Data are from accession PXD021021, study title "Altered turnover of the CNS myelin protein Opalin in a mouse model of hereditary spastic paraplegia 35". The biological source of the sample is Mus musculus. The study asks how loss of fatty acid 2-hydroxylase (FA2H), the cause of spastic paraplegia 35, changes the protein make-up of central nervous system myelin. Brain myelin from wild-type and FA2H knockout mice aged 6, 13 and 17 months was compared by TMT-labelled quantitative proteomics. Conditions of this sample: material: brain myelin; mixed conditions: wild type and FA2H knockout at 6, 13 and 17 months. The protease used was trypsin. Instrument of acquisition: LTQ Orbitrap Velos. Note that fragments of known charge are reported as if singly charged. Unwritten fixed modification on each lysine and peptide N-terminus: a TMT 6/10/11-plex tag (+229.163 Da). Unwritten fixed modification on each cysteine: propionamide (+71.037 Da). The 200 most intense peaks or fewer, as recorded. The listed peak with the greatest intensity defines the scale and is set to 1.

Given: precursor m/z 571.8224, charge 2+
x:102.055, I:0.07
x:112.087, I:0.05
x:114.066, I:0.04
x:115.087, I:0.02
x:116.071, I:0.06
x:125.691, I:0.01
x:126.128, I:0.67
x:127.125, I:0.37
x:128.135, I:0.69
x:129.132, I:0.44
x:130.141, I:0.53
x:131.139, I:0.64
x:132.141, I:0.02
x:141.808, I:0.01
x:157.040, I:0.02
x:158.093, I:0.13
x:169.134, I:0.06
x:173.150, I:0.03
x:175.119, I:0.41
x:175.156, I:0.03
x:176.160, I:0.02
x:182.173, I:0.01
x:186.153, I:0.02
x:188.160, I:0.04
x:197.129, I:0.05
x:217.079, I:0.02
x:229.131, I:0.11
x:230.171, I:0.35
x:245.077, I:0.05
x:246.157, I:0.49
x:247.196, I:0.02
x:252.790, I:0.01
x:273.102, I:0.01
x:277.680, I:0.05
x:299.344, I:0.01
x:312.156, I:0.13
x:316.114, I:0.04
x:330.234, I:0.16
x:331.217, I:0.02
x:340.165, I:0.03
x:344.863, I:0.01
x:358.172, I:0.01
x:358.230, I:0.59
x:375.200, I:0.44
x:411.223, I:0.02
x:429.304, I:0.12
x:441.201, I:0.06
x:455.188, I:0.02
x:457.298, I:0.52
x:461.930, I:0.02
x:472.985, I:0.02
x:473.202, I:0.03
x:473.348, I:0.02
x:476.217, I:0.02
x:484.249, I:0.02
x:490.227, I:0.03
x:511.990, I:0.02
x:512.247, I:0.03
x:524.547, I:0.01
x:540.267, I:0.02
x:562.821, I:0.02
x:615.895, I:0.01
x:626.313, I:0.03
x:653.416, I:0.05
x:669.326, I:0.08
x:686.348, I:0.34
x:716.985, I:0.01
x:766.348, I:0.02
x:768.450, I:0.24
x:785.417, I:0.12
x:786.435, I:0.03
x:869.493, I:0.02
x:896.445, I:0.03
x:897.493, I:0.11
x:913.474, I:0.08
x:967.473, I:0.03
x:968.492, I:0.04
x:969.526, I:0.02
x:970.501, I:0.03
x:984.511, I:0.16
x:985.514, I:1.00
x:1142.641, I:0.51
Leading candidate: QVPVDEAR
Conf.: 99%
PTMs: only the fixed ones
Formula: C46[13C]4H84N13[15N]O16
Theoretical neutral mass: 1141.6294 Da
Error: +0.7 ppm
Share of listed intensity explained: 80%
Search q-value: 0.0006
Protein: Ras-related protein Ral-B (Ralb, Q9JIW9)
Protein positions: 137-144
Organism: Mus musculus
Labelled peaks:
- reporter ion, 128.135
- reporter ion, 126.128
- reporter ion, 131.139
- b1, 358.230
- reporter ion, 130.141
- b2, 457.298
- precursor, 1142.641
- y2, 246.157
- y3, 375.200
- reporter ion, 129.132
- y1, 175.119
- reporter ion, 127.125
- tag ion, 230.171
- y6, 686.348
- b5, 768.450
- a1, 330.234
- int(PVD), 312.156
- y1-NH3, 158.093
- a2, 429.304
- y7, 785.417
- b6, 897.493
- y2-NH3, 229.131
- y6-NH3, 669.326
- Imm-E, 102.055
- int(VP-CO), 169.134
- int(PVDE), 441.201
- int(DE), 245.077
- b4, 653.416
- Imm-R-NH3, 112.087
- int(VP), 197.129
- int(DEA), 316.114
- y4-NH3, 473.202
- y4, 490.227
- a6, 869.493
- reporter ion isotope, 132.141
- int(VPVD), 411.223
- precursor-H2O^2, 562.821
- y3-NH3, 358.172